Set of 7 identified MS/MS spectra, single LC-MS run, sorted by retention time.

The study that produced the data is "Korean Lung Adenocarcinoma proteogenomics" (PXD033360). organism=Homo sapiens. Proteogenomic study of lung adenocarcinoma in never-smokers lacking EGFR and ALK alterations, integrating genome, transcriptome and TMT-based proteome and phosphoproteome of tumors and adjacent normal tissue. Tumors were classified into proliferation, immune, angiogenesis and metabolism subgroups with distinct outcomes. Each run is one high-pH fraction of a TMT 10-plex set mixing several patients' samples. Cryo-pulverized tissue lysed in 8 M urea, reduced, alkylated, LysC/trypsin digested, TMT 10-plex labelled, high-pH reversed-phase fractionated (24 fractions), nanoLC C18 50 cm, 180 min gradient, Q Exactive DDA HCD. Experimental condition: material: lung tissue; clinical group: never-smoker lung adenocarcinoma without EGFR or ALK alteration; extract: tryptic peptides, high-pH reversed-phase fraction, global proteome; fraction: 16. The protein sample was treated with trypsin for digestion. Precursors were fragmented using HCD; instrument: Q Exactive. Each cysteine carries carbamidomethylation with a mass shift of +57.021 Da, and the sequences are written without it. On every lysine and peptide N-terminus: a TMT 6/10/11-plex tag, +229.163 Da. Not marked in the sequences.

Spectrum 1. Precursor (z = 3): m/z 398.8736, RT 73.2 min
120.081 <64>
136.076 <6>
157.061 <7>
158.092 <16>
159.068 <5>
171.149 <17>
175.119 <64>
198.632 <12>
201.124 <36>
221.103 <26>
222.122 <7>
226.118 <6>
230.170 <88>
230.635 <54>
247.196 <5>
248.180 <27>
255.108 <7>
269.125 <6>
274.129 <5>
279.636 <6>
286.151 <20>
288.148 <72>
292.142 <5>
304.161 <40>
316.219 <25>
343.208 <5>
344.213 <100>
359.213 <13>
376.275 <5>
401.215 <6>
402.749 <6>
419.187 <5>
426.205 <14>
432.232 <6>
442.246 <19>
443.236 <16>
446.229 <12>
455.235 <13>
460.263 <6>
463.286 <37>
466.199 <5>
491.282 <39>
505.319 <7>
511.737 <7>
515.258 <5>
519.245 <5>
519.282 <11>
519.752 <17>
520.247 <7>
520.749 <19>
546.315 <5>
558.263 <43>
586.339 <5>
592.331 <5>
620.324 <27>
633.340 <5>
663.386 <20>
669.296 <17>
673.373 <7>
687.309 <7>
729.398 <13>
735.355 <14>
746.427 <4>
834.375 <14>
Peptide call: NFEDRER (confidence 0.99)
PTMs: only the fixed ones; Calculated monoisotopic mass: 1193.5992 Da; Share of listed intensity explained: 66%; Bonds covered: 6 of 6; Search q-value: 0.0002; Residues the ladder does not order: none
Annotation: 175.119 = y1, 304.161 = y2, 460.263 = y3, 230.635 = y3++, 288.148 = y4++, 426.205 = y6++, 344.213 = b1, 491.282 = b2, 620.324 = b3, 735.355 = b4, 446.229 = b5++, 158.092 = y1-NH3, 286.151 = y2-H2O, 443.236 = y3-NH3, 222.122 = y3-NH3++, 558.263 = y4-NH3, 279.636 = y4-NH3++, 687.309 = y5-NH3, 834.375 = y6-NH3, 316.219 = a1, 463.286 = a2, 592.331 = a3, 120.081 = F immonium, 230.170 = cleaved tag

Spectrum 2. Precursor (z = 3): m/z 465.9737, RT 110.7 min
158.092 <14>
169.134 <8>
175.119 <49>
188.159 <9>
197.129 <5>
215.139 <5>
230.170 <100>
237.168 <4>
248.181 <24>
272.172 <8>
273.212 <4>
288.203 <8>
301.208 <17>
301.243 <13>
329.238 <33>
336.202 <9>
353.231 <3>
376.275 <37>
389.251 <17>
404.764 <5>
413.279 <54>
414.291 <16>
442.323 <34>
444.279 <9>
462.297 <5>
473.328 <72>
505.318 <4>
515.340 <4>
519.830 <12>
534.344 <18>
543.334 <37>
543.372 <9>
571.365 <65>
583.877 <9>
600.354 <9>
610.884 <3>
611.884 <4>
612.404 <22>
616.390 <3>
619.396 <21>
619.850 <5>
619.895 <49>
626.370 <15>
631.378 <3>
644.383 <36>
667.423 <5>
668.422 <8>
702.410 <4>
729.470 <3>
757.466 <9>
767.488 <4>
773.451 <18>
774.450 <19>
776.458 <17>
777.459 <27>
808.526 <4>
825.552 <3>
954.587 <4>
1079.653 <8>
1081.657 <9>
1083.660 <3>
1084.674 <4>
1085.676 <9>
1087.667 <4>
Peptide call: VLEPVRPK (confidence 0.99)
PTMs: only the fixed ones; Calculated monoisotopic mass: 1394.9015 Da; Share of listed intensity explained: 47%; Bonds covered: 7 of 7; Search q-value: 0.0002; Residues the ladder does not order: none
Annotation: 376.275 = y1, 473.328 = y2, 237.168 = y2++, 825.552 = y5, 413.279 = y5++, 954.587 = y6, 534.344 = y7++, 329.238 = b1, 442.323 = b2, 571.365 = b3, 668.422 = b4, 767.488 = b5, 462.297 = b6++, 612.404 = y3-NH3, 808.526 = y5-NH3, 404.764 = y5-NH3++, 301.243 = a1, 543.372 = a3, 353.231 = PVR internal, 230.170 = cleaved tag

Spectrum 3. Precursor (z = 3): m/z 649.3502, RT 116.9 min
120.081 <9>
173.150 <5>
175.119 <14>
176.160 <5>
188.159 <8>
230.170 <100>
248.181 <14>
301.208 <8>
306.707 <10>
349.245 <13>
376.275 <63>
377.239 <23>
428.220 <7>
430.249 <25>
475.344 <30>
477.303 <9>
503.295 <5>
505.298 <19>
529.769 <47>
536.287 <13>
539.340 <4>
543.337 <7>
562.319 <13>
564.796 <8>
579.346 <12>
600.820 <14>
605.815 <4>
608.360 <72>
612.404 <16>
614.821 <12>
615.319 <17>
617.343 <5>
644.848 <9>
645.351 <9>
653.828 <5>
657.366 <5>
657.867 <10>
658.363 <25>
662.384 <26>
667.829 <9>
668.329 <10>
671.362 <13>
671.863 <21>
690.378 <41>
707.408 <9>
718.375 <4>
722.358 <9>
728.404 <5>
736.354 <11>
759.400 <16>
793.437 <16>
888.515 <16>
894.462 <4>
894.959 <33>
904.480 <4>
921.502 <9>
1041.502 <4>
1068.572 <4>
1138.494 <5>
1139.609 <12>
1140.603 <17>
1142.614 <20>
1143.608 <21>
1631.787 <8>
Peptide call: AELDREDFEHVK (confidence 0.99)
PTMs: only the fixed ones; Calculated monoisotopic mass: 1945.0311 Da; Share of listed intensity explained: 40%; Bonds covered: 8 of 11; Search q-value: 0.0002; Residues the ladder does not order: R5-D7, F8-E9
Annotation: 376.275 = y1, 475.344 = y2, 612.404 = y3, 306.707 = y3++, 888.515 = y5, 644.848 = y8++, 301.208 = b1, 430.249 = b2, 543.337 = b3, 658.363 = b4, 529.769 = b7++, 667.829 = b9++, 736.354 = b10++, 1041.502 = b7-NH3, 120.081 = F immonium, 230.170 = cleaved tag, 645.351 = y8++ isotope, 668.329 = b9++ isotope

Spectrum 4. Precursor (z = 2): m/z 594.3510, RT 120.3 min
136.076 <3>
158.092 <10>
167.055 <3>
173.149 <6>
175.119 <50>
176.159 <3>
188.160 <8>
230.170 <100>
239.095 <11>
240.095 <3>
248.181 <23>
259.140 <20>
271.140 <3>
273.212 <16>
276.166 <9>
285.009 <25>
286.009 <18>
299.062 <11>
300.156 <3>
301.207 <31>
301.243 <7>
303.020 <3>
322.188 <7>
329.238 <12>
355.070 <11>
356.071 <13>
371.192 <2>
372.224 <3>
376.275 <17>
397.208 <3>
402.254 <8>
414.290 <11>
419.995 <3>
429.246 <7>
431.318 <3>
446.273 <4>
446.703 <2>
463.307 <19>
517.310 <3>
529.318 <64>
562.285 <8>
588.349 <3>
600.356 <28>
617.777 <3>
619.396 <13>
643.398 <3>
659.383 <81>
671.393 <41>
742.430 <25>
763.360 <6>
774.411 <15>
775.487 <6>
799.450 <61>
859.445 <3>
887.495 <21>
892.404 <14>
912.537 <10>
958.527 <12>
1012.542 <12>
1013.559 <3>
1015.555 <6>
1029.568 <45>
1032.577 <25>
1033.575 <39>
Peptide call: ALDAAAGITR (confidence 0.99)
PTMs: only the fixed ones; Calculated monoisotopic mass: 1186.6873 Da; Share of listed intensity explained: 60%; Bonds covered: 9 of 9; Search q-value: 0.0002; Residues the ladder does not order: none
Annotation: 175.119 = y1, 276.166 = y2, 446.273 = y4, 517.310 = y5, 588.349 = y6, 659.383 = y7, 774.411 = y8, 887.495 = y9, 301.207 = b1, 414.290 = b2, 529.318 = b3, 600.356 = b4, 671.393 = b5, 742.430 = b6, 799.450 = b7, 912.537 = b8, 158.092 = y1-NH3, 259.140 = y2-NH3, 372.224 = y3-NH3, 429.246 = y4-NH3, 273.212 = a1, 643.398 = a5, 271.140 = AAAG internal, 300.156 = LDA internal, 371.192 = LDAA internal, 230.170 = cleaved tag

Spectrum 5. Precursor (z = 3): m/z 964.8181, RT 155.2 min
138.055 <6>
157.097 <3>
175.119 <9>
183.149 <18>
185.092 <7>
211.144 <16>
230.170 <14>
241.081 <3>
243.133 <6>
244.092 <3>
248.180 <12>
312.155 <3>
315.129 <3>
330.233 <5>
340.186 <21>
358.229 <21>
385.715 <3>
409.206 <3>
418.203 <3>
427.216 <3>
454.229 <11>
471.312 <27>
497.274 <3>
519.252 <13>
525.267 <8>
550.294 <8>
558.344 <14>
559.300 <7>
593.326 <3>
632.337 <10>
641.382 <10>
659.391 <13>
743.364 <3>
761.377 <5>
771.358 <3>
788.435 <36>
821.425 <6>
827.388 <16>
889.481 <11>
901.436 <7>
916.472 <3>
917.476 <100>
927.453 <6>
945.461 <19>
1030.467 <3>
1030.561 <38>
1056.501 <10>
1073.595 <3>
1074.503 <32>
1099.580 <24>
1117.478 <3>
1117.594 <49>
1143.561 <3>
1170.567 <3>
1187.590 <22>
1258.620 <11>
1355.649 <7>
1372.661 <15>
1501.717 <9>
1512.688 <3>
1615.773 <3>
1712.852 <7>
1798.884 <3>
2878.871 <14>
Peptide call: QISTEEISPLENAIETM[Oxidation]ELTNER (confidence 0.99)
PTMs: oxidation on M17; Calculated monoisotopic mass: 2891.4273 Da; Share of listed intensity explained: 80%; Bonds covered: 13 of 22; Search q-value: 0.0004; Residues the ladder does not order: P9-M17, N21-E22
Annotation: 175.119 = y1, 418.203 = y3, 519.252 = y4, 632.337 = y5, 761.377 = y6, 358.229 = b1, 471.312 = b2, 558.344 = b3, 659.391 = b4, 788.435 = b5, 917.476 = b6, 1030.561 = b7, 1117.594 = b8, 743.364 = y6-H2O, 945.461 = y8-CH4SO, 1074.503 = y9-CH4SO, 1187.590 = y10-CH4SO, 1258.620 = y11-CH4SO, 1372.661 = y12-CH4SO, 1501.717 = y13-CH4SO, 1798.884 = y16-CH4SO, 641.382 = b4-H2O, 1099.580 = b8-H2O, 330.233 = a1, 889.481 = a6, 157.097 = SP-CO internal, 183.149 = PL-CO internal, 185.092 = SP internal, 211.144 = PL internal, 243.133 = EI internal, 244.092 = EN internal, 315.129 = ENA internal, 340.186 = PLE internal, 427.216 = EISP internal, 454.229 = PLEN internal, 525.267 = PLENA internal, 230.170 = cleaved tag

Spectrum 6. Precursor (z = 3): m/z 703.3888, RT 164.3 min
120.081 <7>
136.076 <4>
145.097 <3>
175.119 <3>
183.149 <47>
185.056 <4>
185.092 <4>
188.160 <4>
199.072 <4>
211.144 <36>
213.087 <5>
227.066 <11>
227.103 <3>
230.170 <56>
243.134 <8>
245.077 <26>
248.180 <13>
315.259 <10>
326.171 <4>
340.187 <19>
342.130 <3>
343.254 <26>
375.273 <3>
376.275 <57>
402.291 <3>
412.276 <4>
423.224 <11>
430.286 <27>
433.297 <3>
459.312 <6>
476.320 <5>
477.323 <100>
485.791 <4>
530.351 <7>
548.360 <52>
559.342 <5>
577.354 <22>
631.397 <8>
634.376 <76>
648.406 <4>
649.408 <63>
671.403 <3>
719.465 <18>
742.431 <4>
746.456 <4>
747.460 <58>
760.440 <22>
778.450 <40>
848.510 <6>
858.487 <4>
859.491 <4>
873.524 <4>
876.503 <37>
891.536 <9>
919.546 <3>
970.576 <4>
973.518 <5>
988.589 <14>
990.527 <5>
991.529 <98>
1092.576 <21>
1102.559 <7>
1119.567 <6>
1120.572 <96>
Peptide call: LSFGLEDEPLETATK (confidence 0.99)
PTMs: only the fixed ones; Calculated monoisotopic mass: 2107.1454 Da; Share of listed intensity explained: 92%; Bonds covered: 14 of 14; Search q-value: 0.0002; Residues the ladder does not order: none
Annotation: 376.275 = y1, 477.323 = y2, 548.360 = y3, 649.408 = y4, 778.450 = y5, 891.536 = y6, 988.589 = y7, 343.254 = b1, 430.286 = b2, 577.354 = b3, 634.376 = b4, 747.460 = b5, 876.503 = b6, 991.529 = b7, 1120.572 = b8, 459.312 = y2-H2O, 530.351 = y3-H2O, 631.397 = y4-H2O, 760.440 = y5-H2O, 873.524 = y6-H2O, 970.576 = y7-H2O, 485.791 = y7-H2O++, 412.276 = b2-H2O, 559.342 = b3-H2O, 858.487 = b6-H2O, 973.518 = b7-H2O, 1102.559 = b8-H2O, 315.259 = a1, 402.291 = a2, 719.465 = a5, 848.510 = a6, 1092.576 = a8, 183.149 = PL-CO internal, 211.144 = PL internal, 227.066 = ED-H2O internal, 227.103 = EP internal, 243.134 = LE internal, 245.077 = ED internal, 340.187 = EPL internal, 342.130 = DEP internal, 120.081 = F immonium, 230.170 = cleaved tag, 859.491 = b6-H2O isotope

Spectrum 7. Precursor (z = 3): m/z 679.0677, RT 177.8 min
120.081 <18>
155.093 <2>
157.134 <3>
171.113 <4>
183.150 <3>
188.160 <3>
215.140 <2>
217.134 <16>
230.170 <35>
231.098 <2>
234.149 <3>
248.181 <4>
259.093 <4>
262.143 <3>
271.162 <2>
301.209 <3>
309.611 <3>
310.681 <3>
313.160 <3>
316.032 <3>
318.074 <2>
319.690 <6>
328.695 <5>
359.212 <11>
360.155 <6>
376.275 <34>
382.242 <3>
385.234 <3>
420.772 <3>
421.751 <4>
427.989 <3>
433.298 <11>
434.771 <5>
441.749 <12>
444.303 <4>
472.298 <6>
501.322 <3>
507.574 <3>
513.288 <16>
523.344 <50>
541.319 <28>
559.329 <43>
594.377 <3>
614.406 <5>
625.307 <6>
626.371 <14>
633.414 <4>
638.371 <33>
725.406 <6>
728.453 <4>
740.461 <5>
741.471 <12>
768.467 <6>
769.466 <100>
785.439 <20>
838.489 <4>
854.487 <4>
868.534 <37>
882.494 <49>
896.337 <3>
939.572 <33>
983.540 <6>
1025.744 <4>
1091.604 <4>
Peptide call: EISPLVAITPFDFK (confidence 0.99)
PTMs: only the fixed ones; Calculated monoisotopic mass: 2034.1807 Da; Share of listed intensity explained: 74%; Bonds covered: 12 of 13; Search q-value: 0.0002; Residues the ladder does not order: P4-L5
Annotation: 376.275 = y1, 523.344 = y2, 638.371 = y3, 319.690 = y3++, 785.439 = y4, 882.494 = y5, 441.749 = y5++, 983.540 = y6, 359.212 = b1, 472.298 = b2, 559.329 = b3, 769.466 = b5, 868.534 = b6, 939.572 = b7, 310.681 = y3-H2O++, 541.319 = b3-H2O, 444.303 = a2, 741.471 = a5, 171.113 = VA internal, 215.140 = IT internal, 360.155 = PFD internal, 120.081 = F immonium, 230.170 = cleaved tag